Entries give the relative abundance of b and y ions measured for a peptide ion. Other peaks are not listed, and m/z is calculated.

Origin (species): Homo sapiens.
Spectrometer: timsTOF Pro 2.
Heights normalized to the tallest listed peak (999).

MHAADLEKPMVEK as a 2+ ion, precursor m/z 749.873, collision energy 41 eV
Mz:269.11, ab:234, annotation:b2
Mz:276.16, ab:229, annotation:y2
Mz:340.14, ab:446, annotation:b3
Mz:375.22, ab:446, annotation:y3
Mz:411.18, ab:351, annotation:b4
Mz:526.21, ab:383, annotation:b5
Mz:603.32, ab:999, annotation:y5
Mz:639.29, ab:298, annotation:b6
Mz:731.41, ab:223, annotation:y6
Mz:860.45, ab:255, annotation:y7
Mz:896.43, ab:106, annotation:b8
Mz:973.54, ab:313, annotation:y8
Mz:993.48, ab:298, annotation:b9
Mz:1088.57, ab:271, annotation:y9
Mz:1124.52, ab:266, annotation:b10
Mz:1159.60, ab:202, annotation:y10
Mz:1223.59, ab:244, annotation:b11
Mz:1230.64, ab:175, annotation:y11

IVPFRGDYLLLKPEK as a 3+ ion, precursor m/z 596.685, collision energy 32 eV
Mz:373.21, ab:241, annotation:y3
Mz:420.78, ab:306, annotation:y7²⁺
Mz:501.30, ab:715, annotation:y4
Mz:614.39, ab:439, annotation:y5
Mz:666.39, ab:418, annotation:y11²⁺
Mz:727.47, ab:448, annotation:y6
Mz:785.43, ab:263, annotation:b7
Mz:788.45, ab:999, annotation:y13²⁺
Mz:821.47, ab:280, annotation:b14²⁺
Mz:837.98, ab:405, annotation:y14²⁺
Mz:840.56, ab:129, annotation:y7
Mz:1003.62, ab:185, annotation:y8
Mz:1061.58, ab:108, annotation:b9
Mz:1174.66, ab:99, annotation:b10
Mz:1175.67, ab:331, annotation:y10

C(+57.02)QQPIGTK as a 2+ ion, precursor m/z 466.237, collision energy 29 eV
Mz:248.16, ab:325, annotation:y2
Mz:289.10, ab:337, annotation:b2
Mz:305.18, ab:403, annotation:y3
Mz:417.16, ab:168, annotation:b3
Mz:418.27, ab:176, annotation:y4
Mz:515.32, ab:999, annotation:y5
Mz:627.29, ab:125, annotation:b5
Mz:643.38, ab:274, annotation:y6
Mz:771.44, ab:505, annotation:y7
Mz:785.36, ab:102, annotation:b7

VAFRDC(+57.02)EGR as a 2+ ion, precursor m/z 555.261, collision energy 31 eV
Mz:232.14, ab:388, annotation:y2
Mz:361.18, ab:149, annotation:y3
Mz:474.28, ab:572, annotation:b4
Mz:521.21, ab:567, annotation:y4
Mz:589.31, ab:999, annotation:b5
Mz:636.24, ab:935, annotation:y5
Mz:749.34, ab:457, annotation:b6
Mz:792.34, ab:363, annotation:y6
Mz:878.38, ab:517, annotation:b7
Mz:935.40, ab:259, annotation:b8
Mz:939.41, ab:154, annotation:y7

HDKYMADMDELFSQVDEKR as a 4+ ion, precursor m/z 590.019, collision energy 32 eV
Mz:323.68, ab:745, annotation:y5²⁺
Mz:431.18, ab:271, annotation:b7²⁺
Mz:547.28, ab:914, annotation:y4
Mz:618.74, ab:669, annotation:b10²⁺
Mz:646.35, ab:364, annotation:y5
Mz:675.29, ab:999, annotation:b5
Mz:683.34, ab:677, annotation:y11²⁺
Mz:774.41, ab:576, annotation:y6
Mz:861.36, ab:533, annotation:b7
Mz:861.44, ab:356, annotation:y7
Mz:1008.51, ab:550, annotation:y8
Mz:1365.66, ab:229, annotation:y11

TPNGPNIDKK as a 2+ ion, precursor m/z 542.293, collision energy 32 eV
Mz:275.21, ab:736, annotation:y2
Mz:313.15, ab:662, annotation:b3
Mz:390.23, ab:999, annotation:y3
Mz:617.36, ab:589, annotation:y5
Mz:694.35, ab:326, annotation:b7
Mz:714.41, ab:473, annotation:y6
Mz:771.44, ab:116, annotation:y7
Mz:809.38, ab:641, annotation:b8
Mz:885.48, ab:452, annotation:y8
Mz:937.47, ab:662, annotation:b9

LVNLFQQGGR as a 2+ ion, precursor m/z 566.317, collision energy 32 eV
Mz:327.20, ab:999, annotation:b3
Mz:692.35, ab:809, annotation:y6
Mz:805.43, ab:725, annotation:y7
Mz:900.49, ab:583, annotation:b8
Mz:919.47, ab:559, annotation:y8

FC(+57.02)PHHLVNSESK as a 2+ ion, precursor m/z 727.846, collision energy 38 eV
Mz:308.11, ab:783, annotation:b2
Mz:663.33, ab:534, annotation:y6
Mz:776.41, ab:647, annotation:y7
Mz:792.36, ab:908, annotation:b6
Mz:913.47, ab:102, annotation:y8
Mz:1005.47, ab:534, annotation:b8
Mz:1050.53, ab:999, annotation:y9
Mz:1147.59, ab:545, annotation:y10